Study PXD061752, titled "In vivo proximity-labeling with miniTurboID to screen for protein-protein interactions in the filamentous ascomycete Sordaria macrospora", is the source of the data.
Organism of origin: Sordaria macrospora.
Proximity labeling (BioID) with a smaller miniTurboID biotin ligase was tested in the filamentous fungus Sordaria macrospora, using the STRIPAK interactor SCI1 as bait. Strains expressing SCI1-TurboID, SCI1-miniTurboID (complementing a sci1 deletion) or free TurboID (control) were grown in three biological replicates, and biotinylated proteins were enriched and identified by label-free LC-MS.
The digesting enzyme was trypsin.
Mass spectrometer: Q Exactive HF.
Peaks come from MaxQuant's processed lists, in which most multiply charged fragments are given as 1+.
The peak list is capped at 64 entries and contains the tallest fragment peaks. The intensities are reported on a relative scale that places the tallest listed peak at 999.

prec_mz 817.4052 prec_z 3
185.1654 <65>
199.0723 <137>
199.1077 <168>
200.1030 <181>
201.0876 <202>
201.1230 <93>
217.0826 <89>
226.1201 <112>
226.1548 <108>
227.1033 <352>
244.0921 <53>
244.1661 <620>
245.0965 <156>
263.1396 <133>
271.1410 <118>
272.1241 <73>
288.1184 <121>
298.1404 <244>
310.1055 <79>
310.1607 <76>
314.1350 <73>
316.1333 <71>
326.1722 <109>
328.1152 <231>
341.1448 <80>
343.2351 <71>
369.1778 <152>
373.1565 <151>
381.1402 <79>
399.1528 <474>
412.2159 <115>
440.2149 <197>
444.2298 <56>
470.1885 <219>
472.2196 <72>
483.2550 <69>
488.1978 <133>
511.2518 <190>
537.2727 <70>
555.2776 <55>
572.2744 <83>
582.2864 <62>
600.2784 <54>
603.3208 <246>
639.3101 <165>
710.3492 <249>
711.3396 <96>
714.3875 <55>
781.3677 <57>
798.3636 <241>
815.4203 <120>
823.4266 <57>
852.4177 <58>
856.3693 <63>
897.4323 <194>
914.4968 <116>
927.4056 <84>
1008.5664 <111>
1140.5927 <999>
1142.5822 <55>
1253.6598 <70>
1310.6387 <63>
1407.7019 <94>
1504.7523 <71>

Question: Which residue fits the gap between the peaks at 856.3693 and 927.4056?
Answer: They sit 71.0363 apart, and that matches alanine (A) (residue mass 71.0371).

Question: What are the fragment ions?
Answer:
y10: 1140.5927
y2: 244.1661
b4-H2O: 399.1528
internal APE: 298.1404
b3-H2O: 328.1152
b5-H2O: 470.1885
internal QDVP: 440.2149
internal PEAAAA: 511.2518
internal EAAP: 369.1778
b2-H2O: 199.0723
b5: 488.1978
internal SEA: 288.1184
y7: 815.4203
internal AAQ: 271.1410
y8: 914.4968
internal PEV: 326.1722
y2-H2O: 226.1548
b2: 217.0826
b10: 927.4056
internal EAA: 272.1241
y3: 343.2351
y11: 1253.6598
b14: 1310.6387
b9: 856.3693
y6: 714.3875
internal PEVTQ: 555.2776

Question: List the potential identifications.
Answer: ESEAAPEAAAAQALPEVTQQDVPK (99%)

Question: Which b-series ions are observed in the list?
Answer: b2, b5, b9, b10 and b14.